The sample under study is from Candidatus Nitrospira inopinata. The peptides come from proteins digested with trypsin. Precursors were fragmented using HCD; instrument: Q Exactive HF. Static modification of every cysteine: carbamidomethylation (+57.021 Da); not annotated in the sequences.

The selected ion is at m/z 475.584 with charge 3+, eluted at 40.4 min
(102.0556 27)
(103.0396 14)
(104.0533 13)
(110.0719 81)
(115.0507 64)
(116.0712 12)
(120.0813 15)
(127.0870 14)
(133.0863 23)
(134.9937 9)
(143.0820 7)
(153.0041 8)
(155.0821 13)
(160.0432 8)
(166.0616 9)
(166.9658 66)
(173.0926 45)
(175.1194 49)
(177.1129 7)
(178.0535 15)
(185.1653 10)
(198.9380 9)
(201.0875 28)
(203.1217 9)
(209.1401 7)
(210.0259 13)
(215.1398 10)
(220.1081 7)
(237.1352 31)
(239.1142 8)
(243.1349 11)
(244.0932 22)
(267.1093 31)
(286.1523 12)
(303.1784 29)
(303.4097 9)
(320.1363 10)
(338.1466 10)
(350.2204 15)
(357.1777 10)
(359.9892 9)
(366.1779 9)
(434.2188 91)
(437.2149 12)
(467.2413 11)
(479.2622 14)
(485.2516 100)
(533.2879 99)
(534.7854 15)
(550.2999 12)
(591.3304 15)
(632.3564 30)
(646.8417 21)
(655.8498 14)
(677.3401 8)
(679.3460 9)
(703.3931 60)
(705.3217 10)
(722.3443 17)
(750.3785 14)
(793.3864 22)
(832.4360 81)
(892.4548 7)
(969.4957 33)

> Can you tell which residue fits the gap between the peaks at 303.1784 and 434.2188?
That is a gap of 131.0404, so it matches methionine (M) (residue mass 131.0405).

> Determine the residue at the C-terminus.
Arginine, symbol R.

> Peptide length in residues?
Number of residues: 12.

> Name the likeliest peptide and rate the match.
(+43.01)-AELVHEAVVMQR
Assignment confidence: good

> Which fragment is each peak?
[(102.0556, "imm E"), (104.0533, "imm M"), (110.0719, "imm H"), (115.0507, "b1"), (173.0926, "internal-EA-CO"), (175.1194, "y1"), (201.0875, "internal-EA"), (209.1401, "internal-VH-CO"), (215.1398, "internal-EL-CO"), (237.1352, "internal-VH"), (239.1142, "internal-HE-CO"), (243.1349, "internal-EL"), (244.0932, "b2"), (267.1093, "internal-HE"), (286.1523, "y2-NH3"), (303.1784, "y2"), (320.1363, "internal-HEA-H2O"), (338.1466, "internal-HEA"), (350.2204, "internal-LVH"), (357.1777, "b3"), (366.1779, "internal-VHE"), (434.2188, "y3"), (437.2149, "internal-VHEA"), (479.2622, "internal-ELVH"), (485.2516, "y8^2"), (533.2879, "y4"), (534.7854, "y9^2"), (591.3304, "y10^2"), (632.3564, "y5"), (646.8417, "y11-H2O^2"), (655.8498, "y11^2"), (703.3931, "y6"), (722.3443, "b6"), (793.3864, "b7"), (832.4360, "y7"), (892.4548, "b8"), (969.4957, "y8")]